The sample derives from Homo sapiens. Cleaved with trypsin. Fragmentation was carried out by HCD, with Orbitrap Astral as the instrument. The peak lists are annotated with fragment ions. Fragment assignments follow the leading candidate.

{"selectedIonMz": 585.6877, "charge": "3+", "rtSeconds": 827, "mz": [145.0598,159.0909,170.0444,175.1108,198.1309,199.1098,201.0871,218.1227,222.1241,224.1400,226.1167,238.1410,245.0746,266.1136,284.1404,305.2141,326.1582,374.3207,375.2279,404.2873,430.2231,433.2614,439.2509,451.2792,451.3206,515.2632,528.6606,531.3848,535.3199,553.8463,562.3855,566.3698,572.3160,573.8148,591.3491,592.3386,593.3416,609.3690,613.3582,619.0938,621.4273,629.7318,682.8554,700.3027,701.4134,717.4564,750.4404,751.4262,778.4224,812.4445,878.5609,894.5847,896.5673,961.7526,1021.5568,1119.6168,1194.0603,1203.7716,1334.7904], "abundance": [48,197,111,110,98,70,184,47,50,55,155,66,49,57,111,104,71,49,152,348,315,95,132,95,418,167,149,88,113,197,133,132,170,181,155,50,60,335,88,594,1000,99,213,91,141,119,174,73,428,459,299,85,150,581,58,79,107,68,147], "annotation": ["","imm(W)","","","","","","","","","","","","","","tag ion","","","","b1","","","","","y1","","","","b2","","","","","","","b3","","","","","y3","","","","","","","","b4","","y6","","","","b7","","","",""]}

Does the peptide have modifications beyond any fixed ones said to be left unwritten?
Yes. Present: a TMTpro tag on the N-terminus and a TMTpro tag on K11.

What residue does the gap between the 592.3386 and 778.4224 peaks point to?
The separation is 186.0838, consistent with tryptophan (W) at residue mass 186.0793.

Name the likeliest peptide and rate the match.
{"(+304.21)-VMGWVSGLGLK(+304.21)": "confident"}

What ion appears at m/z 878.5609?
m/z 878.5609 is due to y6, that is, the last 6 residues (SGLGLK), charge 1+.

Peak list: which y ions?
y1, y3 and y6.

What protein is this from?
Liprin-alpha-3 (PPFIA3, O75145), residues 1046 to 1056.